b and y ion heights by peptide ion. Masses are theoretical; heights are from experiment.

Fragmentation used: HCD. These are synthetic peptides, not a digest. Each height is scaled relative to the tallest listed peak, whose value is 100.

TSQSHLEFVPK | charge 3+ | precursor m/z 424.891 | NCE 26
m/z 147.113 intensiteit 9 (y1)
m/z 189.087 intensiteit 20 (b2)
m/z 244.166 intensiteit 100 (y2)
m/z 343.234 intensiteit 5 (y3)
m/z 366.718 intensiteit 1 (y6^2)
m/z 392.185 intensiteit 1 (b7^2)
m/z 435.248 intensiteit 13 (y7^2)
m/z 465.719 intensiteit 1 (b8^2)
m/z 478.764 intensiteit 28 (y8^2)
m/z 490.302 intensiteit 9 (y4)
m/z 541.237 intensiteit 2 (b5)
m/z 542.793 intensiteit 18 (y9^2)
m/z 586.309 intensiteit 78 (y10^2)
m/z 619.345 intensiteit 12 (y5)
m/z 654.321 intensiteit 1 (b6)
m/z 732.429 intensiteit 10 (y6)
m/z 783.363 intensiteit 2 (b7)
m/z 869.488 intensiteit 4 (y7)
m/z 930.432 intensiteit 5 (b8)
m/z 956.520 intensiteit 7 (y8)

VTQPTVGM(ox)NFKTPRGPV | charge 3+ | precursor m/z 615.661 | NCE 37
m/z 201.123 intensiteit 23 (b2)
m/z 215.139 intensiteit 11 (y2)
m/z 272.160 intensiteit 6 (y3)
m/z 329.182 intensiteit 2 (b3)
m/z 377.732 intensiteit 3 (y7^2)
m/z 428.262 intensiteit 6 (y4)
m/z 451.266 intensiteit 3 (y8^2)
m/z 508.288 intensiteit 17 (y9^2)
m/z 525.314 intensiteit 100 (y5)
m/z 581.805 intensiteit 8 (y10^2)
m/z 610.311 intensiteit 60 (b11^2)
m/z 626.362 intensiteit 82 (y6)
m/z 659.850 intensiteit 31 (y12^2)
m/z 683.372 intensiteit 8 (b7)
m/z 709.361 intensiteit 6 (b13^2)
m/z 710.374 intensiteit 28 (y13^2)
m/z 754.457 intensiteit 55 (y7)
m/z 758.901 intensiteit 62 (y14^2)
m/z 901.525 intensiteit 26 (y8)
m/z 1015.568 intensiteit 27 (y9)
m/z 1162.604 intensiteit 2 (y10)
m/z 1219.625 intensiteit 13 (y11)
m/z 1318.694 intensiteit 3 (y12)
m/z 1419.741 intensiteit 2 (y13)

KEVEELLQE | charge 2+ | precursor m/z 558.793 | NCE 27
m/z 148.060 intensiteit 32 (y1)
m/z 258.145 intensiteit 3 (b2)
m/z 276.119 intensiteit 34 (y2)
m/z 357.213 intensiteit 6 (b3)
m/z 364.695 intensiteit 5 (b6^2)
m/z 389.203 intensiteit 7 (y3)
m/z 421.237 intensiteit 6 (b7^2)
m/z 485.266 intensiteit 5 (b8^2)
m/z 486.256 intensiteit 6 (b4)
m/z 502.287 intensiteit 2 (y4)
m/z 615.298 intensiteit 24 (b5)
m/z 728.383 intensiteit 100 (b6)
m/z 841.467 intensiteit 82 (b7)
m/z 969.525 intensiteit 27 (b8)

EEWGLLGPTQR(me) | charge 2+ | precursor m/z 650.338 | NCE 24
m/z 189.135 intensiteit 2 (y1)
m/z 259.092 intensiteit 8 (b2)
m/z 445.172 intensiteit 4 (b3)
m/z 502.193 intensiteit 9 (b4)
m/z 515.294 intensiteit 24 (y4)
m/z 521.296 intensiteit 29 (y9^2)
m/z 572.315 intensiteit 100 (y5)
m/z 615.277 intensiteit 16 (b5)
m/z 685.399 intensiteit 58 (y6)
m/z 728.361 intensiteit 15 (b6)
m/z 785.383 intensiteit 4 (b7)
m/z 798.483 intensiteit 10 (y7)
m/z 855.505 intensiteit 23 (y8)
m/z 1041.584 intensiteit 9 (y9)